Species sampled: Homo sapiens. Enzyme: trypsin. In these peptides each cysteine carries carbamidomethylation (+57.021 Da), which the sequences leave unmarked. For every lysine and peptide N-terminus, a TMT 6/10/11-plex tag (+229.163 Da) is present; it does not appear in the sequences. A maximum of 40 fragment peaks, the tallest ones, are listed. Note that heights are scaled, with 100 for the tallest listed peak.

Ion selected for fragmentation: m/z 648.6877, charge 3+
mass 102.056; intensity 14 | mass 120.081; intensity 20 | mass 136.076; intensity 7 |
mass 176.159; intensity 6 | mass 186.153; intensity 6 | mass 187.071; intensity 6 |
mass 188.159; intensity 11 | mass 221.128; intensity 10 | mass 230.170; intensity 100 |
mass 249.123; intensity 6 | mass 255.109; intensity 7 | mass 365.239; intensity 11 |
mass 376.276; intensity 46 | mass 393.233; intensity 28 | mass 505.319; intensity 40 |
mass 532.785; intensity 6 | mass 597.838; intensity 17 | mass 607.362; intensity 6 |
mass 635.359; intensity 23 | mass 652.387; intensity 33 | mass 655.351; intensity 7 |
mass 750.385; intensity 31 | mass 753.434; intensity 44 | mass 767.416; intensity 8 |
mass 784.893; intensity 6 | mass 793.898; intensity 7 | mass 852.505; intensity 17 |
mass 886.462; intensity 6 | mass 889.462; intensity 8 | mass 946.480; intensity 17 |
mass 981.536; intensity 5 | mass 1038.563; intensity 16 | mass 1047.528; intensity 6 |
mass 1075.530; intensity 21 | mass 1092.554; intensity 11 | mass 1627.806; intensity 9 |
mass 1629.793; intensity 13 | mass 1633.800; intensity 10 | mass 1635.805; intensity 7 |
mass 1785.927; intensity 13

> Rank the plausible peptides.
YLEDRGEVTFEK - 0.99

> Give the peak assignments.
- 376.276: y1
- 505.319: y2
- 652.387: y3
- 753.434: y4
- 852.505: y5
- 981.536: y6
- 1038.563: y7
- 597.838: y8^2+
- 655.351: y9^2+
- 393.233: b1
- 635.359: b3
- 750.385: b4
- 1092.554: b7
- 784.893: b11^2+
- 767.416: y11-18^2+
- 889.462: b5-17
- 946.480: b6-17
- 1075.530: b7-17
- 365.239: a1
- 607.362: a3
- 187.071: internal-GE
- 221.128: internal-TF-28
- 249.123: internal-TF
- 102.056: imm E
- 120.081: imm F
- 136.076: imm Y
- 230.170: whole tag

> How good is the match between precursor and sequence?
We calculate m/z 648.6875, so the error is +0.4 ppm.

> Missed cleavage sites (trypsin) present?
It contains 1, located after R5.